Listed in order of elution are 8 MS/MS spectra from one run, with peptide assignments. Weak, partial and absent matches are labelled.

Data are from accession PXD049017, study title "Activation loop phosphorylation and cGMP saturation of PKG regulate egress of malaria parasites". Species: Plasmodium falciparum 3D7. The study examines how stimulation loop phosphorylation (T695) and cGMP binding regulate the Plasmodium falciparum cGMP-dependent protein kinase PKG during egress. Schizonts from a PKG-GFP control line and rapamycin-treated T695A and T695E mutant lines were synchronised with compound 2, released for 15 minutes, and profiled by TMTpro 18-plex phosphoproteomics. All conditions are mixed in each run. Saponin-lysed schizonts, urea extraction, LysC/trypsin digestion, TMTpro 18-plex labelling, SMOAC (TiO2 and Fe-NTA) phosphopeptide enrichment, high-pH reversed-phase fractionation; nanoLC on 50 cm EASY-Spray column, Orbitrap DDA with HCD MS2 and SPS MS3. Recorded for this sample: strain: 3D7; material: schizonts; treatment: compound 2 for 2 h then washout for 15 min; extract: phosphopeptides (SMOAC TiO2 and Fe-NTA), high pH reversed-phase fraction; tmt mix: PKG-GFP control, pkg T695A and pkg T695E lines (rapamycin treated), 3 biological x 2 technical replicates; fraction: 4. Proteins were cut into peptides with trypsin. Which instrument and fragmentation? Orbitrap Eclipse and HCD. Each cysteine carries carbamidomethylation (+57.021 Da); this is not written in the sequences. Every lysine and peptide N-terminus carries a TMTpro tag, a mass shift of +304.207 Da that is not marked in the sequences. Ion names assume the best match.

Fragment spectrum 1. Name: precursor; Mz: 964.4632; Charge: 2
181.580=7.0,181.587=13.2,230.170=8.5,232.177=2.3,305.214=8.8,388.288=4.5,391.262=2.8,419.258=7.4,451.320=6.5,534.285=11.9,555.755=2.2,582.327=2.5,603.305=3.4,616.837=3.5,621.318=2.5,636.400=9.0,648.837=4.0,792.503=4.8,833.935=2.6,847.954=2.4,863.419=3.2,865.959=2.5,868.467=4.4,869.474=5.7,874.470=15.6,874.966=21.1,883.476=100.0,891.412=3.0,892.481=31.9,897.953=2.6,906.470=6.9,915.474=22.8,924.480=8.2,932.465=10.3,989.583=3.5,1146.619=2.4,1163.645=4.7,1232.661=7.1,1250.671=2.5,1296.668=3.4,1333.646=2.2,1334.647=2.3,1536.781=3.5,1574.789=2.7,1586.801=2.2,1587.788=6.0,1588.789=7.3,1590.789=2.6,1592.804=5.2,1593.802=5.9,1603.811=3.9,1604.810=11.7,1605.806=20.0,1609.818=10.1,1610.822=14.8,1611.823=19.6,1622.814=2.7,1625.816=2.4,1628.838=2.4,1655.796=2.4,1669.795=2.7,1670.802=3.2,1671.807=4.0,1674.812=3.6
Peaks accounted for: 451.32 [y1] | 636.40 [y3] | 792.50 [y4] | 419.26 [b1] | 534.29 [b2] | 621.32 [b3] | 989.58 [y6-CH4SO] | 1296.67 [y9-H3PO4] | 648.84 [y9-H3PO4^2+] | 603.31 [b3-H2O] | 891.41 [b6-H3PO4] | 391.26 [a1] | 915.47 [precursor-H3PO4^2+] | 932.47 [precursor-CH4SO^2+] | 305.21 [whole tag]
Call: NDSS(ph)SNM(ox)RGQK
Confidence: possible
Runners-up: NDSSS(ph)NM(ox)RGQK [unlikely]; NDS(ph)SSNM(ox)RGQK [unlikely]
Localization is not certain.
Observed mass: 1926.912 Da

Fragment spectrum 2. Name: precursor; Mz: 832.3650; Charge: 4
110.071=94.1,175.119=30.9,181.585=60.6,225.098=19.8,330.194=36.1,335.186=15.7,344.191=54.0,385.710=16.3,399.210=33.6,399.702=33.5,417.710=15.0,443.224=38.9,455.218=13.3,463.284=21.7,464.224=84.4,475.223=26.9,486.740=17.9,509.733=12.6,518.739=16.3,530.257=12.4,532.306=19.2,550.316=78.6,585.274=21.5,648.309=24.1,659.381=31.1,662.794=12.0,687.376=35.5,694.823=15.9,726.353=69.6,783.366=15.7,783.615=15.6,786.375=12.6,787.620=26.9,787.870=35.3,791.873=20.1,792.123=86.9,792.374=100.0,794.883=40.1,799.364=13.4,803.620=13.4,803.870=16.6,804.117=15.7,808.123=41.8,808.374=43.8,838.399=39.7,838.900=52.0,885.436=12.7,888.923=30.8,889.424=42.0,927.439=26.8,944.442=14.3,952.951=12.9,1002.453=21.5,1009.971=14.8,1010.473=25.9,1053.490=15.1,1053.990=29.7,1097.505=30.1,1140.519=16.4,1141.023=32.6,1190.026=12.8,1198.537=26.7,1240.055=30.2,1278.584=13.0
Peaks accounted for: 175.12 [y1] | 399.21 [y3] | 585.27 [y5] | 399.70 [y7^2+] | 927.44 [y8] | 464.22 [y8^2+] | 463.28 [b2] | 550.32 [b3] | 687.38 [b4] | 344.19 [b4^2+] | 417.71 [b5^2+] | 475.22 [b6^2+] | 518.74 [b7^2+] | 662.79 [b10^2+] | 455.22 [y8-H2O^2+] | 648.31 [y12-H3PO4^2+] | 726.35 [y14-H3PO4^2+] | 794.88 [y15-H3PO4^2+] | 838.40 [y16-H3PO4^2+] | 888.92 [y17-H3PO4^2+] | 952.95 [y18-H3PO4^2+] | 1009.97 [y19-H3PO4^2+] | 1053.49 [y20-H3PO4^2+] | 1140.52 [y22-H3PO4^2+] | 532.31 [b3-H2O] | 335.19 [b4-H2O^2+] | 885.44 [b6-CH4SO] | 509.73 [b7-H2O^2+] | 659.38 [a4] | 225.10 [internal SH] | 110.07 [imm. H] | 838.90 [y16-H3PO4^2+ M+1] | 889.42 [y17-H3PO4^2+ M+1] | 1010.47 [y19-H3PO4^2+ M+1] | 1053.99 [y20-H3PO4^2+ M+1] | 1141.02 [y22-H3PO4^2+ M+1]
Call: GTSHM(ox)DSSSNQTSHGVIS(ph)ADEGRGEHSR
Confidence: confident
Observed mass: 3325.431 Da

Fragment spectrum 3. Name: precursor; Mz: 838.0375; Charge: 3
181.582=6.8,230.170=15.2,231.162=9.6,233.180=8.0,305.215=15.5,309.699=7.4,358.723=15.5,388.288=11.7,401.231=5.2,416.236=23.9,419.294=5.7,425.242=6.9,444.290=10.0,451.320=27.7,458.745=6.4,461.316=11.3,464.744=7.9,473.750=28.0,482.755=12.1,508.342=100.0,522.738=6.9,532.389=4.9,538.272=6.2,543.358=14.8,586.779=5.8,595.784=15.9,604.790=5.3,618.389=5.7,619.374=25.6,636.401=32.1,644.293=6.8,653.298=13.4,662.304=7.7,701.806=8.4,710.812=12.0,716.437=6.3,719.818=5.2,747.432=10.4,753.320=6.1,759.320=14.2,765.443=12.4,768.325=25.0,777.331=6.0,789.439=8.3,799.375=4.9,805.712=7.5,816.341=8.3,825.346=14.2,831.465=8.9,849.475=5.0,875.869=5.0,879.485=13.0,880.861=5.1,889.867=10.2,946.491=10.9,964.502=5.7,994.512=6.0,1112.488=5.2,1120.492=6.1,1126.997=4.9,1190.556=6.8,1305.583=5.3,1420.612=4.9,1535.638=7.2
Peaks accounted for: 451.32 [y1] | 508.34 [y2] | 636.40 [y3] | 765.44 [y4] | 879.49 [y5] | 994.51 [y6] | 461.32 [b1] | 231.16 [b1^2+] | 522.74 [b6^2+] | 618.39 [y3-H2O] | 619.37 [y3-NH3] | 747.43 [y4-H2O] | 543.36 [b2-NH3] | 716.44 [b4-H3PO4] | 358.72 [b4-H3PO4^2+] | 831.47 [b5-H3PO4] | 416.24 [b5-H3PO4^2+] | 946.49 [b6-H3PO4] | 473.75 [b6-H3PO4^2+] | 538.27 [b7-H3PO4^2+] | 1190.56 [b8-H3PO4] | 595.78 [b8-H3PO4^2+] | 1305.58 [b9-H3PO4] | 653.30 [b9-H3PO4^2+] | 1420.61 [b10-H3PO4] | 710.81 [b10-H3PO4^2+] | 1535.64 [b11-H3PO4] | 768.33 [b11-H3PO4^2+] | 825.35 [b12-H3PO4^2+] | 889.87 [b13-H3PO4^2+] | 532.39 [a2] | 305.22 [whole tag]
Call: RVSS(ph)DDEDDDDNEQGK
Confidence: probable
Runners-up: RVS(ph)SDDEDDDDNEQGK [unlikely]
Localization is not certain.
Observed mass: 2511.091 Da

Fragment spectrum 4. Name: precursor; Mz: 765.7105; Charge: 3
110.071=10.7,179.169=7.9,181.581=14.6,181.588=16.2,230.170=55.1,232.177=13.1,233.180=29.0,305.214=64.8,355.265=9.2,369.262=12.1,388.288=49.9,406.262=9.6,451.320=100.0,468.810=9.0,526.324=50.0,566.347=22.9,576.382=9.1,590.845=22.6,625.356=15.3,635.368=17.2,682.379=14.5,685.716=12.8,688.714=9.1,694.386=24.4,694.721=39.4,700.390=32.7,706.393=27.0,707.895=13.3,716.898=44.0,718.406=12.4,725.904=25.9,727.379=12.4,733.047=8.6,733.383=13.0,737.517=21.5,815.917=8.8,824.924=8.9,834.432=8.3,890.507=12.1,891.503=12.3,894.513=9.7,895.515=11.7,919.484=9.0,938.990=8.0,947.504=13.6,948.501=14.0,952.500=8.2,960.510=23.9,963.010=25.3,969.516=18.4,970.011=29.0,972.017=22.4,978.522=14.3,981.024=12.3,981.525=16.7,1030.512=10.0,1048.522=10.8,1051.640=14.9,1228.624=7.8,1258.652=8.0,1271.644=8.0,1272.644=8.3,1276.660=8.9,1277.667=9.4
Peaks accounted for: 451.32 [y1] | 566.35 [y2] | 737.52 [b1] | 369.26 [b1^2+] | 468.81 [b3^2+] | 1051.64 [b4] | 526.32 [b4^2+] | 590.85 [b5^2+] | 635.37 [y3-H3PO4] | 625.36 [b6-H3PO4^2+] | 682.38 [b7-H3PO4^2+] | 733.05 [precursor-H3PO4^3+] | 305.21 [whole tag] | 733.38 [precursor-H3PO4^3+ M+1]
Call: KAQDES(ph)NTS(ph)DK
Confidence: probable
Runners-up: KAQDES(ph)NT(ph)SDK [unlikely]
Localization is not certain.
Observed mass: 2294.110 Da

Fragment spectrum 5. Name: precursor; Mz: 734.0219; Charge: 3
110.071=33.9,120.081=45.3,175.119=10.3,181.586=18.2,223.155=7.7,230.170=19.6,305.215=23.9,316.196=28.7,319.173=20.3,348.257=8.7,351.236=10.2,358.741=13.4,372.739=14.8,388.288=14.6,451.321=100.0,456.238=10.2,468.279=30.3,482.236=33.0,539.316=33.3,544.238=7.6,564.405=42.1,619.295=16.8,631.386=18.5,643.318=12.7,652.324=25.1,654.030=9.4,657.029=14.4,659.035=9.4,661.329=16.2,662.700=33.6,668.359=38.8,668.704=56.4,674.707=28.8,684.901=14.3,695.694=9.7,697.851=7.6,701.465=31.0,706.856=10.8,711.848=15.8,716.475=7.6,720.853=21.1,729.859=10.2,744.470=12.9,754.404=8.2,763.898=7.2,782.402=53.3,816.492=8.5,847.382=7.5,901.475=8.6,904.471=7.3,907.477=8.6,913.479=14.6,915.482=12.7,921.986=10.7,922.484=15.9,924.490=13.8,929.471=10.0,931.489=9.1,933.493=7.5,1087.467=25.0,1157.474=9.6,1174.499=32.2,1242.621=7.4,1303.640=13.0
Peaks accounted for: 451.32 [y1] | 564.41 [y2] | 701.47 [y3] | 351.24 [y3^2+] | 816.49 [y4] | 631.39 [b3-H3PO4] | 316.20 [b3-H3PO4^2+] | 744.47 [b4-H3PO4] | 372.74 [b4-H3PO4^2+] | 456.24 [b5-H3PO4^2+] | 110.07 [imm. H] | 305.22 [whole tag]
Call: RTS(ph)IS(ph)SQCDHIK
Confidence: possible
Runners-up: RTS(ph)ISS(ph)QCDHIK [unlikely]; RT(ph)SIS(ph)SQCDHIK [unlikely]; RT(ph)SISS(ph)QCDHIK [unlikely]
Localization is not certain.
Observed mass: 2199.044 Da

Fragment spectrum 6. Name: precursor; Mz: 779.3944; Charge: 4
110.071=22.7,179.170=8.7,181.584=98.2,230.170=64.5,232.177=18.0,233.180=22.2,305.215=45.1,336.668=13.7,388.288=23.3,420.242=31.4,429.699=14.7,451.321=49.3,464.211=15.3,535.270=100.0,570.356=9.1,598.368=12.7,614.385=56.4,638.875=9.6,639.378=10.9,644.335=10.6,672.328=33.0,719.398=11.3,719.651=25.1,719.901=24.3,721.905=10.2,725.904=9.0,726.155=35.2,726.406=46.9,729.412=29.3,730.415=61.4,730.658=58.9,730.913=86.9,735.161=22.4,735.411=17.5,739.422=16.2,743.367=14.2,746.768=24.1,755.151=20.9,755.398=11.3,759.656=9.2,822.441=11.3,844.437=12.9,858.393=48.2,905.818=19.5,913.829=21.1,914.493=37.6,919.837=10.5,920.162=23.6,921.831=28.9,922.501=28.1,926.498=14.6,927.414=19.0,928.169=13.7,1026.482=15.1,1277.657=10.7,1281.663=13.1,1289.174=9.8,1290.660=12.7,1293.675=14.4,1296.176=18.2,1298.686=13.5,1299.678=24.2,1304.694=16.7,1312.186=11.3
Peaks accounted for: 451.32 [y1] | 614.39 [y2] | 729.41 [y3] | 844.44 [y4] | 638.88 [y5^2+] | 570.36 [y6^3+] | 1290.66 [y13^2+] | 420.24 [b1] | 535.27 [b2] | 672.33 [b3] | 336.67 [b3^2+] | 743.37 [b4] | 858.39 [b5] | 429.70 [b5^2+] | 927.41 [b6-H3PO4] | 464.21 [b6-H3PO4^2+] | 1026.48 [b7-H3PO4] | 644.34 [a3] | 110.07 [imm. H] | 305.22 [whole tag] | 639.38 [y5^2+ M+1]
Call: DDHADS(ph)VTT(ph)KKDDYK
Confidence: possible
Runners-up: DDHADS(ph)VT(ph)TKKDDYK [possible]
Localization is not certain.
Observed mass: 3113.548 Da

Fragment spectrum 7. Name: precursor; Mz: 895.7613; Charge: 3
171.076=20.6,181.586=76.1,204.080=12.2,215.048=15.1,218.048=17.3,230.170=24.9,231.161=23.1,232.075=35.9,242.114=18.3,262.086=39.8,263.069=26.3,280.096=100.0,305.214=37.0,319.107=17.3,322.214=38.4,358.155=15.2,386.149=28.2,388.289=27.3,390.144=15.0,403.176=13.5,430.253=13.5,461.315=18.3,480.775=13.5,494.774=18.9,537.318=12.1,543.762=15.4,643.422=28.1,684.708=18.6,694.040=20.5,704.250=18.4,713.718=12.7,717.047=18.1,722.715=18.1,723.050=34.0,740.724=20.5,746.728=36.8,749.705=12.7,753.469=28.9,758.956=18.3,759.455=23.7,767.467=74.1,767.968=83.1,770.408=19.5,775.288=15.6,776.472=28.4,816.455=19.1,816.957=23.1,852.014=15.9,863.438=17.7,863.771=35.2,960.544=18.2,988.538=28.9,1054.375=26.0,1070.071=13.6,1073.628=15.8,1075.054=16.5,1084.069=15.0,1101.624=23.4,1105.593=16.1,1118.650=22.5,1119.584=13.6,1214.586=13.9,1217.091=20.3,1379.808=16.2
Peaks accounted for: 280.10 [y2] | 1054.38 [y10] | 461.32 [b1] | 231.16 [b1^2+] | 543.76 [b6^2+] | 816.46 [b8^2+] | 262.09 [y2-H2O] | 643.42 [b3-H3PO4] | 322.21 [b3-H3PO4^2+] | 430.25 [b5-H3PO4^2+] | 988.54 [b6-H3PO4] | 494.77 [b6-H3PO4^2+] | 1101.62 [b7-H3PO4] | 767.47 [b8-H3PO4^2+] | 319.11 [internal CSA] | 386.15 [internal PAGC] | 390.14 [internal CSAA] | 305.21 [whole tag] | 767.97 [b8-H3PO4^2+ M+1] | 816.96 [b8^2+ M+1]
Call: RLS(ph)SEEIKPAGCCSAACT
Confidence: probable
Observed mass: 2684.262 Da

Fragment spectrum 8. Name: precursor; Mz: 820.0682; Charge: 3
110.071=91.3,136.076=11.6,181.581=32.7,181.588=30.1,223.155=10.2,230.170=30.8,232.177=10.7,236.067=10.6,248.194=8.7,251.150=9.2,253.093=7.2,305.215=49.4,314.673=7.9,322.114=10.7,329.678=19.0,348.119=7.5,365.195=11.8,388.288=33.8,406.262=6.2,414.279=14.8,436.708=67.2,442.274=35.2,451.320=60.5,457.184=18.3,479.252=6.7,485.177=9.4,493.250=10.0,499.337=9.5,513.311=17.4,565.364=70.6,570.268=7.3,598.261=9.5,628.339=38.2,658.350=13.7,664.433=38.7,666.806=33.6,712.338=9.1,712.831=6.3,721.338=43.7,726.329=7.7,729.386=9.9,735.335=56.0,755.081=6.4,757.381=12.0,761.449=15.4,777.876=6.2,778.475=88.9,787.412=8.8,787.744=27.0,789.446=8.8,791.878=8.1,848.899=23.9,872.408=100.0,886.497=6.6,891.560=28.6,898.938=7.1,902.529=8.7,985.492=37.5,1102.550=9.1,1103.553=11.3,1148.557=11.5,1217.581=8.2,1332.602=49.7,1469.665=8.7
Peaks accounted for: 451.32 [y1] | 565.36 [y2] | 664.43 [y3] | 778.48 [y4] | 891.56 [y5] | 442.27 [b1] | 513.31 [b2] | 628.34 [b3] | 314.67 [b3^2+] | 757.38 [b4] | 872.41 [b5] | 436.71 [b5^2+] | 985.49 [b6] | 493.25 [b6^2+] | 1148.56 [b7] | 761.45 [y4-NH3] | 1217.58 [b8-H3PO4] | 1332.60 [b9-H3PO4] | 666.81 [b9-H3PO4^2+] | 1469.67 [b10-H3PO4] | 735.34 [b10-H3PO4^2+] | 791.88 [b11-H3PO4^2+] | 848.90 [b12-H3PO4^2+] | 414.28 [a1] | 729.39 [a4] | 787.41 [precursor-H3PO4^3+] | 223.16 [internal HI-CO] | 251.15 [internal HI] | 253.09 [internal DH] | 365.20 [internal HIN] | 110.07 [imm. H] | 136.08 [imm. Y] | 305.22 [whole tag]
Call: HADEDIYS(ph)DHINVNK
Confidence: confident
Observed mass: 2457.183 Da